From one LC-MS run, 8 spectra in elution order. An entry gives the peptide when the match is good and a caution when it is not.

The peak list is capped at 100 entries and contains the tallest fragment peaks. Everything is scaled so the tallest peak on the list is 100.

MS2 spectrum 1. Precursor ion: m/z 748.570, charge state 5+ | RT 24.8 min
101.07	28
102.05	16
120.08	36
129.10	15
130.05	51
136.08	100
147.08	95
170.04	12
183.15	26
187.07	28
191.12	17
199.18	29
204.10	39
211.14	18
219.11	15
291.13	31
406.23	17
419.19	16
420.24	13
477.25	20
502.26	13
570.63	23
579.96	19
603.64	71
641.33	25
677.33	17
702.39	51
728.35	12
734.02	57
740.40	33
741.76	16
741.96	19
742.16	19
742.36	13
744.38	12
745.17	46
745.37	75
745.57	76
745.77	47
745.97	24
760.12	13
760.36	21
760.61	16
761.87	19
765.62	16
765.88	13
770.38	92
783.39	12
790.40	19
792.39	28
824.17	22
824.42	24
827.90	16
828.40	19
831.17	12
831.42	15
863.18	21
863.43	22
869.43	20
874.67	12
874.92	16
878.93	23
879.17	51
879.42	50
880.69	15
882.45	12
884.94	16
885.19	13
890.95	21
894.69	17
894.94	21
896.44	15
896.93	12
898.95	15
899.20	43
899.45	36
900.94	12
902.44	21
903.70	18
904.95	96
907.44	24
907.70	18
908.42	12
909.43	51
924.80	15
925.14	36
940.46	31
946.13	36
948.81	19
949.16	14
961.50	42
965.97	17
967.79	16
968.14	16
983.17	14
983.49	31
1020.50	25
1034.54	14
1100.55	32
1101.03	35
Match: LIFRGDHNQHRESFAIYDARYDNKPLYQSGQ
Match confidence: secure
Modified residues: none; Cleavages seen: 15 of 30
Peak assignments: 136.08 = imm. Y, 904.95 = b15++, 147.08 = y1, 770.38 = y13++, 745.57 = parent-NH3^5 iso2, 745.37 = parent-NH3^5 iso1, 603.64 = b15+++, 734.02 = b18+++, 909.43 = y15++, 130.05 = y1-NH3, 702.39 = b6, 745.77 = parent-NH3^5 iso3, 745.17 = parent-NH3^5, 961.50 = b16++, 204.10 = y2, 120.08 = imm. F, 1100.55 = b18++, 291.13 = y3, 940.46 = b23+++, 199.18 = a2, 187.07 = y2-NH3, 792.39 = y7, 101.07 = imm. Q, 183.15 = int. PL-CO, 641.33 = b16+++, 902.44 = b22+++, 869.43 = b14++, 477.25 = b8++, 828.40 = y14++ iso1, 579.96 = b14+++, 761.87 = y13-NH3++, 211.14 = int. PL, 677.33 = y6-H2O, 191.12 = int. FA-CO, 965.97 = y16++, 419.19 = y4, 102.05 = imm. E, 827.90 = y14++, 896.44 = b15-NH3++, 219.11 = int. FA, 1034.54 = y9, 420.24 = b7++

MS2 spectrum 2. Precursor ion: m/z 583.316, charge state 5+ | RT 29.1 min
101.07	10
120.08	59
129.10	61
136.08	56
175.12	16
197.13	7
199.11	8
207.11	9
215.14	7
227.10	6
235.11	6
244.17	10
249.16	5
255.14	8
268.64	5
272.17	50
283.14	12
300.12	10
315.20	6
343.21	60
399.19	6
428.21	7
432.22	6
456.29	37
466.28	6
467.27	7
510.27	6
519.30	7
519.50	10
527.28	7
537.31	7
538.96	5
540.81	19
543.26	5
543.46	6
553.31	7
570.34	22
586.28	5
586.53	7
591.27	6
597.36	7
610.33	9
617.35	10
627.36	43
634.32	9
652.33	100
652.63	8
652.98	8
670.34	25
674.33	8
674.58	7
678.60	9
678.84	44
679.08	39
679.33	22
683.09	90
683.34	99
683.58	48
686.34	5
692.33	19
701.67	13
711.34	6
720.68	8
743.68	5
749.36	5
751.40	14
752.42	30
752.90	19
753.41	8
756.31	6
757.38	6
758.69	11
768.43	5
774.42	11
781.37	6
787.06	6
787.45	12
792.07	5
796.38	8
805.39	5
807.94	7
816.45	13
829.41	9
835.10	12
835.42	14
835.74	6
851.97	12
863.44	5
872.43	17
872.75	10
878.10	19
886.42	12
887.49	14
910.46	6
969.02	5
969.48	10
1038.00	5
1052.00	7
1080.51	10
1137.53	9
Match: FYKAPQQLYAAQFYIPRTPAKDAPK
Match confidence: probable
Modified residues: none; Cleavages seen: 11 of 24
Peak assignments: 129.10 = y1-H2O, 120.08 = imm. F, 136.08 = imm. Y, 752.42 = y13++, 540.81 = y10++, 887.49 = y16++, 816.45 = y14++, 851.97 = y15++, 283.14 = a2, 101.07 = imm. Q, 244.17 = y2, 597.36 = y11++, 807.94 = y14-NH3++, 315.20 = y3, 510.27 = b4, 432.22 = b7++, 969.02 = y17++, 863.44 = b7

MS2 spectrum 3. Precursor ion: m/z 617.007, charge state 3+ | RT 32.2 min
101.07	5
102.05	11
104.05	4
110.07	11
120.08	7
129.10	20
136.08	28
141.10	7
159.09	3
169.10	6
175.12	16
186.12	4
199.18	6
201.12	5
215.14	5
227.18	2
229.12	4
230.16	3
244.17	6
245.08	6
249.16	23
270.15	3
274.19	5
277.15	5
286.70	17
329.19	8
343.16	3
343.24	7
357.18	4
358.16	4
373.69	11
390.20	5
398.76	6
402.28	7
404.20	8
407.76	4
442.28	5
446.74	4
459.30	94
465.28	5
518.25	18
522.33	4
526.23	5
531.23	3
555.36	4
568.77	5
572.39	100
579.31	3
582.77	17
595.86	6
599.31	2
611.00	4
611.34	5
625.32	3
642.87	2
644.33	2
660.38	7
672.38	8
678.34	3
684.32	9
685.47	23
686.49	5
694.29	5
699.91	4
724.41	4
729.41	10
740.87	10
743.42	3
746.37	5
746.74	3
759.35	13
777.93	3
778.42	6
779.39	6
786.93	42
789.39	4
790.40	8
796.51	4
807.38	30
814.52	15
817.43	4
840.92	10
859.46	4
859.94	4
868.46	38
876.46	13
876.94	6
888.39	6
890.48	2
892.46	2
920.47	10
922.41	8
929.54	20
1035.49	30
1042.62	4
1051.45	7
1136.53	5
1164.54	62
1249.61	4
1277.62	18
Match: ILLLFDVDFEINKNR
Match confidence: outside chance
Peak assignments: 868.46 = y14++, 929.54 = b8, 175.12 = y1, 814.52 = b7, 102.05 = imm. E, 120.08 = imm. F, 199.18 = a2, 746.37 = y12-H2O++, 611.34 = parent-NH3+++, 859.94 = y14-NH3++, 859.46 = y14-H2O++, 1249.61 = y10, 611.00 = parent-H2O+++, 796.51 = b7-H2O, 625.32 = y10++, 227.18 = b2

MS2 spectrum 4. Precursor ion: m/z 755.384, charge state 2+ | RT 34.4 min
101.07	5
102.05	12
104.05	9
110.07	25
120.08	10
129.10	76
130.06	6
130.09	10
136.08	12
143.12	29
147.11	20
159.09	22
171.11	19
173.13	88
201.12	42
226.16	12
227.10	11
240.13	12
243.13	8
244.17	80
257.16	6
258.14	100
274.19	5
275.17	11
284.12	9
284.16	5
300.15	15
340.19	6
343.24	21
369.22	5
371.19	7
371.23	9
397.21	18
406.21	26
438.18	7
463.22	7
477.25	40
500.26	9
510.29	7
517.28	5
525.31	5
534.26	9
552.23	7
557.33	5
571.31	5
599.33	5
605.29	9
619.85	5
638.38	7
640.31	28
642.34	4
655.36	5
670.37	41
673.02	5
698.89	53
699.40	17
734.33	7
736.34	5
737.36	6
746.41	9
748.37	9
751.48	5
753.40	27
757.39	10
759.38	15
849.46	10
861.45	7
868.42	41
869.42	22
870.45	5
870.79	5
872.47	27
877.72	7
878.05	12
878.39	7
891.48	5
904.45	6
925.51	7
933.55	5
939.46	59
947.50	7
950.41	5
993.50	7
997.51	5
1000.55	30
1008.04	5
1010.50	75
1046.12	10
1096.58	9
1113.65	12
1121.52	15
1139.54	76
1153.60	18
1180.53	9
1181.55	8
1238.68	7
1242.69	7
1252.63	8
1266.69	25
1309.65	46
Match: SLGLEAADLYAMQK
Match confidence: secure
Modified residues: none; Cleavages seen: 12 of 13
Peak assignments: 258.14 = b3, 173.13 = a2, 129.10 = y1-H2O, 1139.54 = y10, 1010.50 = y9, 939.46 = y8, 1309.65 = y12, 201.12 = b2, 868.42 = y7, 477.25 = y4, 143.12 = int. LG-CO, 640.31 = y5, 753.40 = y6, 406.21 = y3, 343.24 = a4, 147.11 = y1, 171.11 = int. LG, 1121.52 = y10-H2O, 300.15 = int. GLE, 102.05 = imm. E, 240.13 = b3-H2O, 136.08 = imm. Y, 275.17 = y2, 130.09 = y1-NH3, 104.05 = imm. M, 371.23 = b4, 243.13 = int. LE, 1252.63 = y11, 463.22 = int. ADLY, 257.16 = y2-H2O, 101.07 = imm. Q, 571.31 = b6, 642.34 = b7

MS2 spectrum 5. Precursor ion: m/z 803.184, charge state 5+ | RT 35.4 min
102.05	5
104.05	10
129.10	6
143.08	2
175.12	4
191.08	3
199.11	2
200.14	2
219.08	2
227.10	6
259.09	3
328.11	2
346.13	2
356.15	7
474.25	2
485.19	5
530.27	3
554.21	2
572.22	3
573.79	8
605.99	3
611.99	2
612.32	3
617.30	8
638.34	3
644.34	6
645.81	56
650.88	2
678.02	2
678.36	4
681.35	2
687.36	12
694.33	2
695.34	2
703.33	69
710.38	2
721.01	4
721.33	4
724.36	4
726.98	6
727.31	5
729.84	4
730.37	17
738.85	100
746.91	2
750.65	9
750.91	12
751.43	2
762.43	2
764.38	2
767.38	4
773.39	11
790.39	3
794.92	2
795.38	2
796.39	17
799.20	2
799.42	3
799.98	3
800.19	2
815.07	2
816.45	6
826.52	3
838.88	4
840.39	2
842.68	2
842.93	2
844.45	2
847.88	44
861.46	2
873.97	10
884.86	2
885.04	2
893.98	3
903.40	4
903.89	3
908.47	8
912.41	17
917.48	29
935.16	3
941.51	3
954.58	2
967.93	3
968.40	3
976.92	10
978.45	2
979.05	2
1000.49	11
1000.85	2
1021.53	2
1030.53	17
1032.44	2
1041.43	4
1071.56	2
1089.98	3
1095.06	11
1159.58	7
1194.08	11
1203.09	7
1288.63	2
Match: TLRDKLVQSMKSLMDSPEEESMADGSSSSSAPRPAMR
Match confidence: secure
Modified residues: none; Cleavages seen: 19 of 36
Peak assignments: 738.85 = y15++, 703.33 = y14++, 645.81 = y13++, 847.88 = y17++, 917.48 = b16++, 730.37 = b19+++, 912.41 = y18++, 1030.53 = b18++, 687.36 = b18+++, 773.39 = b20+++, 1095.06 = b19++, 1194.08 = b21-H2O++, 873.97 = b15++, 976.92 = y19++, 104.05 = imm. M, 573.79 = y11++, 617.30 = y12++, 908.47 = b16-H2O++, 356.15 = int. PEE, 1159.58 = b20++, 1203.09 = b21++, 227.10 = int. PE, 726.98 = y21+++, 644.34 = b17+++, 816.45 = b14++, 102.05 = imm. E, 485.19 = int. PEEE, 729.84 = y15-H2O++, 903.40 = y18-H2O++, 175.12 = y1, 838.88 = y17-H2O++, 530.27 = y10++, 191.08 = int. SM-CO, 572.22 = int. PEEES, 826.52 = b7, 903.89 = y18-NH3++, 967.93 = y19-H2O++, 259.09 = int. EE, 612.32 = b16+++ iso1, 1089.98 = y21++, 710.38 = y6-NH3, 328.11 = int. EES-H2O, 954.58 = b8, 694.33 = y14-H2O++, 219.08 = int. SM, 474.25 = y4, 650.88 = b11++, 611.99 = b16+++, 199.11 = int. PE-CO, 1021.53 = b18-H2O++, 346.13 = int. EES, 1032.44 = y20-H2O++

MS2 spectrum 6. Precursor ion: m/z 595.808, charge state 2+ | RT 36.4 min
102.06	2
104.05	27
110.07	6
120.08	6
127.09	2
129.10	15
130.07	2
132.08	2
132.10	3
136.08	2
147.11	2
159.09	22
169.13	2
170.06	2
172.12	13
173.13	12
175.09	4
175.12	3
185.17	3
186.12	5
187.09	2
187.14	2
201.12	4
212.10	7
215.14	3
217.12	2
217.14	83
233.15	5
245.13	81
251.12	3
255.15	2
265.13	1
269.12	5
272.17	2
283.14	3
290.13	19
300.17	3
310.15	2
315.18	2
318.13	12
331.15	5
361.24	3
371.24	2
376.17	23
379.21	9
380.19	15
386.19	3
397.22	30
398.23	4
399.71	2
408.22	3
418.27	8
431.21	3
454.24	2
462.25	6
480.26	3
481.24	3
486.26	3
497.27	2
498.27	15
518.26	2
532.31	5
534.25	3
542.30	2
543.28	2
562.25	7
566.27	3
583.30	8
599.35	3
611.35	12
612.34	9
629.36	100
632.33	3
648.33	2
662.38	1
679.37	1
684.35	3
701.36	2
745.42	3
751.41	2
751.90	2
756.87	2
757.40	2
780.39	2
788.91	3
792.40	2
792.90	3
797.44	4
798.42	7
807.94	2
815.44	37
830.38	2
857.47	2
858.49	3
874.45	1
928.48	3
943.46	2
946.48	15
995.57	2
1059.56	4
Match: MLMWPNGKTL
Match confidence: secure
Modified residues: none; Cleavages seen: 9 of 9
Peak assignments: 629.36 = y6, 217.14 = a2, 245.13 = b2, 815.44 = y7, 397.22 = int. PNGK, 104.05 = imm. M, 376.17 = b3, 159.09 = imm. W, 290.13 = int. MW-CO, 498.27 = int. PNGKT, 946.48 = y8, 318.13 = int. MW, 611.35 = y6-H2O, 612.34 = y6-NH3, 418.27 = y4, 212.10 = int. PN, 562.25 = b4, 798.42 = y7-NH3, 269.12 = int. PNG, 532.31 = y5, 233.15 = y2, 186.12 = int. GK, 1059.56 = y9, 797.44 = y7-H2O, 361.24 = y3, 431.21 = int. LMW, 534.25 = a4, 132.10 = y1, 408.22 = y7++, 300.17 = int. NGK, 215.14 = y2-H2O, 928.48 = y8-H2O, 315.18 = y6++, 399.71 = y7-NH3++

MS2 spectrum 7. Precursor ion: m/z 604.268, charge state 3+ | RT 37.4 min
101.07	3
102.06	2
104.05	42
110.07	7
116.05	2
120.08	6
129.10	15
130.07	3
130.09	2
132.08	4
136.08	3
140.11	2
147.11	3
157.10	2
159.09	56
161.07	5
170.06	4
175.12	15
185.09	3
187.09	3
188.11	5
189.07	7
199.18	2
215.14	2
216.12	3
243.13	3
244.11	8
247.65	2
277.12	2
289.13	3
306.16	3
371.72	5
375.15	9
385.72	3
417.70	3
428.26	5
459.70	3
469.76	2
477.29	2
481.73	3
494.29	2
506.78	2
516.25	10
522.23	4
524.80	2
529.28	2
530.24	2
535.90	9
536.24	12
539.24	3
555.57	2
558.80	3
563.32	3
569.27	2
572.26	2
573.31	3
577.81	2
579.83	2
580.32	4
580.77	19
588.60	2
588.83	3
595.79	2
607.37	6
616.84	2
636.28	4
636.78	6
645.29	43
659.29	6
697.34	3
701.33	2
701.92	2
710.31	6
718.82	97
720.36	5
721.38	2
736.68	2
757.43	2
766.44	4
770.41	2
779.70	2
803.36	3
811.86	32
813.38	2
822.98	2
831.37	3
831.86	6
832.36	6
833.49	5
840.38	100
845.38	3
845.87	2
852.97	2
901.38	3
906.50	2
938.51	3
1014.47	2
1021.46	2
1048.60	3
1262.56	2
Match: MGWFEEICRHSMER
Match confidence: secure
Modified residues: none; Cleavages seen: 9 of 13
Peak assignments: 840.38 = y13++, 718.82 = y11++, 159.09 = imm. W, 645.29 = b10++, 104.05 = imm. M, 811.86 = y12++, 580.77 = y9++, 175.12 = y1, 516.25 = y8++, 375.15 = b3, 244.11 = int. GW, 110.07 = imm. H, 189.07 = b2, 832.36 = y13-NH3++ iso1, 710.31 = y11-NH3++, 120.08 = imm. F, 659.29 = y5, 636.78 = b10-H2O++ iso1, 831.86 = y13-NH3++, 161.07 = a2, 636.28 = b10-H2O++, 522.23 = y4, 216.12 = int. GW-CO, 243.13 = int. EI, 901.38 = y7-NH3, 459.70 = y7++, 803.36 = y12-NH3++, 831.37 = y13-H2O++, 277.12 = int. FE, 102.06 = imm. E, 215.14 = int. EI-CO, 1014.47 = y8-NH3

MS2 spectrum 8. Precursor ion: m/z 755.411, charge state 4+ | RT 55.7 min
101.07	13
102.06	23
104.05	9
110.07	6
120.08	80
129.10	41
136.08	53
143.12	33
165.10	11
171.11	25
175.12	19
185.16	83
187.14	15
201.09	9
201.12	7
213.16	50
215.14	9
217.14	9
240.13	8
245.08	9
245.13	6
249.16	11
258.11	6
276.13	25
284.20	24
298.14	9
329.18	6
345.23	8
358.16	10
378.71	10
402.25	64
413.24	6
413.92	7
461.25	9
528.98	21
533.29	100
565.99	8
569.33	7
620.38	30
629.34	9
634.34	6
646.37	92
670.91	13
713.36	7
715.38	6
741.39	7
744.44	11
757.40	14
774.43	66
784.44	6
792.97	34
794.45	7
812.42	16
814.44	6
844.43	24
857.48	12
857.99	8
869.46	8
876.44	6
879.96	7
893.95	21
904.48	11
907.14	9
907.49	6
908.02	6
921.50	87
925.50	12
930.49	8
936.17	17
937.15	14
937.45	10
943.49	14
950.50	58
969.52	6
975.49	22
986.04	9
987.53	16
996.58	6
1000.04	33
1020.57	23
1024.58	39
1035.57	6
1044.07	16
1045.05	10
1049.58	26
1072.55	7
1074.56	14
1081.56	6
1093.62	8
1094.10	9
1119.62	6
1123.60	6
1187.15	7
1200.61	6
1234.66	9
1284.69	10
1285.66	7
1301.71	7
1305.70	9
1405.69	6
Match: LVAEGVEARVPYKGMLADVVFQLMGGLR
Match confidence: secure
Modified residues: none; Cleavages seen: 18 of 27
Peak assignments: 533.29 = y5, 646.37 = y6, 921.50 = y8, 185.16 = a2, 120.08 = imm. F, 774.43 = y7, 402.25 = y4, 950.50 = b18++, 136.08 = imm. Y, 213.16 = b2, 1024.58 = b10, 143.12 = int. VA-CO, 1000.04 = b19++, 1049.58 = b20++, 171.11 = int. VA, 276.13 = int. FQ, 284.20 = b3, 1020.57 = y9, 102.06 = imm. E, 175.12 = y1, 936.17 = y26+++, 757.40 = y7-NH3, 101.07 = imm. Q, 925.50 = b9, 857.48 = b16++, 904.48 = y8-NH3, 1284.69 = b12, 201.09 = int. AE, 1305.70 = y12, 104.05 = imm. M, 1234.66 = y11, 461.25 = y8++, 629.34 = y6-NH3, 345.23 = y3, 869.46 = y24+++, 569.33 = b6, 1187.15 = b22++, 413.24 = b4, 1119.62 = y10, 258.11 = int. AEG, 907.49 = b9-H2O, 634.34 = b12-NH3++, 996.58 = a10

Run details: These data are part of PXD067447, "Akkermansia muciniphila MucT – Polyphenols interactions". Sample origin: Akkermansia muciniphila ATCC BAA-835. Recorded for this sample: strain: MucT (ATCC BAA-835); material: cells; medium: basal medium; treatment: vehicle control; time: 21 h. Proteins were subjected to digestion with trypsin. The fragmentation method was HCD, and the measurements were made on Orbitrap Exploris 480.